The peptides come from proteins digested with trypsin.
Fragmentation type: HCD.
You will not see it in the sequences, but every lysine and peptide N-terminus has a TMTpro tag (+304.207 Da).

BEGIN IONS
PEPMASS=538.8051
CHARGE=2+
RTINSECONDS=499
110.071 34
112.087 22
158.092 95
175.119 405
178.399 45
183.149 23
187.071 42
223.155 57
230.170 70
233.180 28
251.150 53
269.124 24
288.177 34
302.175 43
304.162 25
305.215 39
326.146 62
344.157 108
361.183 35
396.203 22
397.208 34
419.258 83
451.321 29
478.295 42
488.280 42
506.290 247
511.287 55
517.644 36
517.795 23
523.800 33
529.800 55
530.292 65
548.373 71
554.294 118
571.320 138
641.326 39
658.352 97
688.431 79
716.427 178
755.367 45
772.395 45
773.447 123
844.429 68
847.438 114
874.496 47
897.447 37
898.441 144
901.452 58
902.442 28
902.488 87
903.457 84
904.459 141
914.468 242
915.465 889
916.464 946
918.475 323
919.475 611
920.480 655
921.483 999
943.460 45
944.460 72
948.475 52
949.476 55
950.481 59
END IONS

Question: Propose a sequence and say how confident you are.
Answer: NSPLGER (very high)

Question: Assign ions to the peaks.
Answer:
- 112.087: immonium R-NH3
- 158.092: y1-NH3
- 175.119: y1
- 304.162: y2
- 305.215: whole tag
- 344.157: y3-NH3
- 361.183: y3
- 397.208: internal PLGE
- 419.258: b1
- 478.295: a2
- 488.280: b2-H2O
- 506.290: b2
- 529.800: precursor-H2O++
- 530.292: precursor-NH3++
- 554.294: y5-NH3
- 571.320: y5
- 641.326: y6-NH3
- 658.352: y6
- 688.431: a4
- 716.427: b4
- 773.447: b5
- 874.496: a6
- 902.488: b6

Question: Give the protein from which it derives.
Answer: Mitochondrial import inner membrane translocase subunit TIM17 (TIM17, P39515), residues 40 to 46.

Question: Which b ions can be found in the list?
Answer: b1, b2, b4, b5 and b6.

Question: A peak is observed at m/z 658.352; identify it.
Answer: mz=658.352; ion=y6; description=the last 6 residues (SPLGER), charge 1+